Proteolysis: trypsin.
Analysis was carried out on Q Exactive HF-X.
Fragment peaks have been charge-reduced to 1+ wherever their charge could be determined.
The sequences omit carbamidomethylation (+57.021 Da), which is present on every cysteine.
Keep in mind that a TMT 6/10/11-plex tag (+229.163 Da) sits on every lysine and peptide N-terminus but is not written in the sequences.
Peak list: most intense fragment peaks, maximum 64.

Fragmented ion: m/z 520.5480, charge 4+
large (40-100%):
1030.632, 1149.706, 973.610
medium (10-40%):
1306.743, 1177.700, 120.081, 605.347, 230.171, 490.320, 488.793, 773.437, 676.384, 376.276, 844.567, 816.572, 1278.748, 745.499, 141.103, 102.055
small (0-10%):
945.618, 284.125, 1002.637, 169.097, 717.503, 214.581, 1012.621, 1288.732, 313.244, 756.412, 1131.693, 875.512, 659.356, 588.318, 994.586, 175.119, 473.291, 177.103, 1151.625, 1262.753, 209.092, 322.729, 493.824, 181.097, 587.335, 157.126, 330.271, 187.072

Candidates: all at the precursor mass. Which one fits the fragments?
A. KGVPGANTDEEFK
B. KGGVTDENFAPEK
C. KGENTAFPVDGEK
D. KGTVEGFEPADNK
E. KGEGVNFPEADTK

Candidate D.

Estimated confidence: 0.99
Assignments:
ion	m/z
imm(E)	102.06
imm(F)	120.08
internal PA-CO	141.10
internal PA	169.10
internal EG	187.07
whole tag	230.17
internal PAD	284.13
b2++	322.73
y1+	376.28
y2-NH3+	473.29
y2+	490.32
y3-H2O+	587.34
y3-NH3+	588.32
y3+	605.35
y4-NH3+	659.36
y4+	676.38
a3+	717.50
b3+	745.50
y5-NH3+	756.41
y5+	773.44
a4+	816.57
b4+	844.57
a5+	945.62
b5+	973.61
a6+	1002.64
b6-H2O+	1012.62
b6+	1030.63
a7+	1149.71
b7+	1177.70
a8+	1278.75
b8-H2O+	1288.73
b8+	1306.74